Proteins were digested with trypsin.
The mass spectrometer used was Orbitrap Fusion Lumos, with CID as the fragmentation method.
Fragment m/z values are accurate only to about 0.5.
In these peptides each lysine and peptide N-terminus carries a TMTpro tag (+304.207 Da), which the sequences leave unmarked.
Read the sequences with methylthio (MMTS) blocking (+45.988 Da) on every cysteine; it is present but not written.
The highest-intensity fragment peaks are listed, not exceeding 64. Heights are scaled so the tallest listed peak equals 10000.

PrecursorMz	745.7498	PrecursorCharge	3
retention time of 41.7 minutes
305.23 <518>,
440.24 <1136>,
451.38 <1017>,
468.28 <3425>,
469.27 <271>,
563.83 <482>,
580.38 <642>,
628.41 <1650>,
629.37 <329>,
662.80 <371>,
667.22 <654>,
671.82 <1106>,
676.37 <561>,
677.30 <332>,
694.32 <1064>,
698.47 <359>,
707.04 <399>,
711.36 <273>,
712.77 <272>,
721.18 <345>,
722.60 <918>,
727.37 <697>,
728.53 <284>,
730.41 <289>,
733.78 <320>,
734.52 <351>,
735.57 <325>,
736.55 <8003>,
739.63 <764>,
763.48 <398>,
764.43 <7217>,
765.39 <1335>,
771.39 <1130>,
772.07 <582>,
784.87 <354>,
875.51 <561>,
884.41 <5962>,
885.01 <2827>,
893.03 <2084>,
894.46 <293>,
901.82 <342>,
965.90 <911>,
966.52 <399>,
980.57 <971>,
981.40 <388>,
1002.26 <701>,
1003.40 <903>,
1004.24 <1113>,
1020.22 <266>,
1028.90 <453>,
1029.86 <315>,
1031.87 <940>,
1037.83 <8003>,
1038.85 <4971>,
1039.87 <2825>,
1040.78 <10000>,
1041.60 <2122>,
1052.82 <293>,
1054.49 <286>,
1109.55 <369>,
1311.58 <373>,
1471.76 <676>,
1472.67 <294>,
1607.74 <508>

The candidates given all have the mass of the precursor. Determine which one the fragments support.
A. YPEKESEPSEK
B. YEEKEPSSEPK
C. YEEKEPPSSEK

Option A, YPEKESEPSEK.

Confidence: 0.99
Interpreted peaks: a1 (440.24); y1 (451.38); b1 (468.28); b1 13C (469.27); b4(2+) (563.83); y2 (580.38); b5(2+) (628.41); b6(2+) (671.82); b3-H2O (676.37); b3 (694.32); b7-H2O(2+) (727.37); b7(2+) (736.55); y4 (764.43); y4 13C (765.39); y8(2+) (771.39); b8(2+) (784.87); y10(2+) (884.41); b10(2+) (893.03); y6 (980.57); y6 13C (981.40); y7 (1109.55); b7 (1471.76); b7 13C (1472.67)